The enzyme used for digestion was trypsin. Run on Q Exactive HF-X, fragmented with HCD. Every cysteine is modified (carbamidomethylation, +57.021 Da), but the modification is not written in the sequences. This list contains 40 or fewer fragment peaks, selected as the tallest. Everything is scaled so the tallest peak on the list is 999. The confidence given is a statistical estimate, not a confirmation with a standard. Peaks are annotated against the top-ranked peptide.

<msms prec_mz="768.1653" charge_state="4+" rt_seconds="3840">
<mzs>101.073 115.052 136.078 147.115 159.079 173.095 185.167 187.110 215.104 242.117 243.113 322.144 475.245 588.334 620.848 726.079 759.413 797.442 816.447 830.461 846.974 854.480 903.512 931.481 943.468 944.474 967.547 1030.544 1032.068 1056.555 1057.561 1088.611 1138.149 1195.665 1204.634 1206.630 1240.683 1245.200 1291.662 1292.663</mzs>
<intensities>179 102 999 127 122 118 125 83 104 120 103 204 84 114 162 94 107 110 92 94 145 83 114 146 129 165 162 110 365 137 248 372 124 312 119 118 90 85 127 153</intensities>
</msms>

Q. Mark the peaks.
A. 101.073 Imm-Q, 136.078 Imm-Y, 159.079 b2, 173.095 internal TA, 187.110 internal VD-28, 215.104 internal VD, 322.144 b3, 475.245 y3, 588.334 y4, 620.848 y10(2+), 726.079 y18(3+), 797.442 y20(3+), 816.447 y6, 830.461 y21(3+), 846.974 y14(2+), 903.512 y15(2+), 931.481 y7, 967.547 y16(2+), 1030.544 y8, 1032.068 y17(2+), 1088.611 y18(2+), 1138.149 y19(2+), 1195.665 y20(2+), 1240.683 y10, 1245.200 y21(2+)

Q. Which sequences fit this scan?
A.
* TGYSTAVDVLEQLRPQAPIVDDILHYR (confident, 99%)